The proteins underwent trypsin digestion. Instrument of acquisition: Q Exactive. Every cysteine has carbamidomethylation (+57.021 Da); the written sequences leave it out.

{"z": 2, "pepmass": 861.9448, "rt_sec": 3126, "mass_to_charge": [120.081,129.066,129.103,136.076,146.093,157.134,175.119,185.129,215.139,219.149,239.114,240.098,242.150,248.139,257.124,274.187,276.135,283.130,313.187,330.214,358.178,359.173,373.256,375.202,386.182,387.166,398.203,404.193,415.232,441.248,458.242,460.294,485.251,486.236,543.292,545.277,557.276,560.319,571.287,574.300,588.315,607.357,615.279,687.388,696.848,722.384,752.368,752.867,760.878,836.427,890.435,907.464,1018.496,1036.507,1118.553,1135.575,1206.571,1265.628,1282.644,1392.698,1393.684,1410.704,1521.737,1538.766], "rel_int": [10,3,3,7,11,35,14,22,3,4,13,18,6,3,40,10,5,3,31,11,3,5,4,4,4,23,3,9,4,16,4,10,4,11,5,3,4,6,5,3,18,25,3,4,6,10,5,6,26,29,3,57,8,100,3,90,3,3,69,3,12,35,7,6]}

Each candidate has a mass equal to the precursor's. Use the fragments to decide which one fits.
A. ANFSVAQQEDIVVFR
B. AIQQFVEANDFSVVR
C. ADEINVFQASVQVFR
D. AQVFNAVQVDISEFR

AIQQFVEANDFSVVR, candidate B. Matched b and y fragment ions: 1 for A, 17 for B, 1 for C and 1 for D.

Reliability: firm, 99%
Assignments: imm. F = 120.081, a2 = 157.134, y1 = 175.119, b2 = 185.129, internal IQ = 242.150, internal QF-CO = 248.139, internal QQ = 257.124, y2 = 274.187, internal QF = 276.135, b3 = 313.187, y3 = 373.256, internal QFV = 375.202, internal QQF = 404.193, b4 = 441.248, a5 = 560.319, b5-NH3 = 571.287, b5 = 588.315, y5 = 607.357, b6 = 687.388, y12-H2O 2+ = 696.848, y6 = 722.384, y13-H2O 2+ = 760.878, y7 = 836.427, y8-NH3 = 890.435, y8 = 907.464, y9-H2O = 1018.496, y9 = 1036.507, y10-NH3 = 1118.553, y10 = 1135.575, y11-NH3 = 1265.628, y11 = 1282.644, y12-H2O = 1392.698, y12-NH3 = 1393.684, y12 = 1410.704, y13-NH3 = 1521.737, y13 = 1538.766